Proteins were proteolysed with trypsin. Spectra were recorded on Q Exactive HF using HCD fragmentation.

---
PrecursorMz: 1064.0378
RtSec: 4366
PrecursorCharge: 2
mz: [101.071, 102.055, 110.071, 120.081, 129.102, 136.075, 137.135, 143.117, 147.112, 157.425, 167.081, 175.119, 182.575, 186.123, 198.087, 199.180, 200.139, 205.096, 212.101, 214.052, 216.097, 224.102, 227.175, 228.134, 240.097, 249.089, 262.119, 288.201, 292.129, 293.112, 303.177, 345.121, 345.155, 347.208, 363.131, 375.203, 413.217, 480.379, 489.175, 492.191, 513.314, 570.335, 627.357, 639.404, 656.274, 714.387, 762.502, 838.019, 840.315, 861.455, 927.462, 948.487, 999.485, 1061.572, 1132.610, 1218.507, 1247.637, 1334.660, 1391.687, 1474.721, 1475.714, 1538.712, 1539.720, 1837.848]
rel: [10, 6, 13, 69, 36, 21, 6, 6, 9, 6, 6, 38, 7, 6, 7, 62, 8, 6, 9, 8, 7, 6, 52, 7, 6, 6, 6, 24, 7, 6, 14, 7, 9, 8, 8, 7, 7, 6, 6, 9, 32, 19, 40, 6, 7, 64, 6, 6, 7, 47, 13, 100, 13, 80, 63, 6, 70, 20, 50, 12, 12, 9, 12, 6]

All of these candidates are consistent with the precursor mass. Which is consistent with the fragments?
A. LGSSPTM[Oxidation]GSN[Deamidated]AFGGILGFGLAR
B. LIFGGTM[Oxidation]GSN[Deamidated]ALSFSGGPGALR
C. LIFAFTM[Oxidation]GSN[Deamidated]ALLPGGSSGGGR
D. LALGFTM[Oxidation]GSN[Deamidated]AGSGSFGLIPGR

(B)
b and y ions matched in the spectrum: 1 for A, 15 for B, 2 for C and 1 for D.

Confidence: high, 99%
Annotation:
imm F 120.081
y(1) 175.119
int. GGT-H2O 198.087
a(2) 199.180
int. FG 205.096
int. GGP 212.101
int. GGT 216.097
b(2) 227.175
int. TM[Oxidation] 249.089
int. FGG 262.119
y(2) 288.201
int. FSG 292.129
int. GGTM[Oxidation] 363.131
int. IFGG 375.203
y(5) 513.314
y(6) 570.335
y(7) 627.357
y(8) 714.387
y(9) 861.455
y(10) 948.487
y(11) 1061.572
y(12) 1132.610
y(13) 1247.637
y(14) 1334.660
y(15) 1391.687
y(16)-CH4SO 1474.721
y(16)-CH4SO 13C 1475.714
y(16) 1538.712
b(16)-H2O 1539.720